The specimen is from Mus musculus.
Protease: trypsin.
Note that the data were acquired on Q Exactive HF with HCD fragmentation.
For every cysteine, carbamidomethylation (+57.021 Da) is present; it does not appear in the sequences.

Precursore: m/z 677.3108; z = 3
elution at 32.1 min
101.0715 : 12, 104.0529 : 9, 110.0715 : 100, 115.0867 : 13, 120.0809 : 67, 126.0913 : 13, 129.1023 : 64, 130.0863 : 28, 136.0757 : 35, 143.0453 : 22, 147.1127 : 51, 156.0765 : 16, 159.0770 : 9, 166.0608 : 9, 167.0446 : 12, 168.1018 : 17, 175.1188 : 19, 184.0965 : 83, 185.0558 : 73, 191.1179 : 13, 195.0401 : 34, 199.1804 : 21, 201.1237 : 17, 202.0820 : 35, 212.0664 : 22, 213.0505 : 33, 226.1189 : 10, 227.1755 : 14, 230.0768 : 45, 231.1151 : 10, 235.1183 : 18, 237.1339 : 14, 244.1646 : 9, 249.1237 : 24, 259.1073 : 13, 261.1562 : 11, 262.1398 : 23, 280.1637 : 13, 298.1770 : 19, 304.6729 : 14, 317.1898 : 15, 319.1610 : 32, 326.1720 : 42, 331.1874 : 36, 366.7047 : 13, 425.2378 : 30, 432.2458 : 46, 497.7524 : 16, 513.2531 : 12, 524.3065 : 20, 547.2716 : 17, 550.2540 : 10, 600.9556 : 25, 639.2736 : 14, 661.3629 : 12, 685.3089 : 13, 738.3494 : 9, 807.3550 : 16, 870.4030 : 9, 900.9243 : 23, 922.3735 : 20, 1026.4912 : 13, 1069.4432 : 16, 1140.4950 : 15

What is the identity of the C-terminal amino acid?
That is lysine (K).

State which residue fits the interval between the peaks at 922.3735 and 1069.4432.
gap=147.0697; residue=phenylalanine (F); residue mass=147.0684

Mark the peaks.
104.05,imm M
110.07,imm H
120.08,imm F
129.10,y1-H2O
130.09,y1-NH3
147.11,y1
202.08,a2
212.07,b2-H2O
213.05,b2-NH3
230.08,b2
237.13,VH internal
262.14,y2
298.18,PK(+100.02)-CO internal
319.16,y3
326.17,PK(+100.02) internal
425.24,PK(+100.02)V internal
432.25,y4
524.31,PK(+100.02)VV internal
547.27,y5
600.96,y15^3
639.27,y11^2
661.36,PK(+100.02)VVH internal
738.35,y13^2
807.36,y7
900.92,y15^2
922.37,y8
1069.44,y9
1140.50,y10

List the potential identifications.
DNPK(+100.02)VVHAFDMEDLGDK
Estimated probability: 99%
Other candidates: none close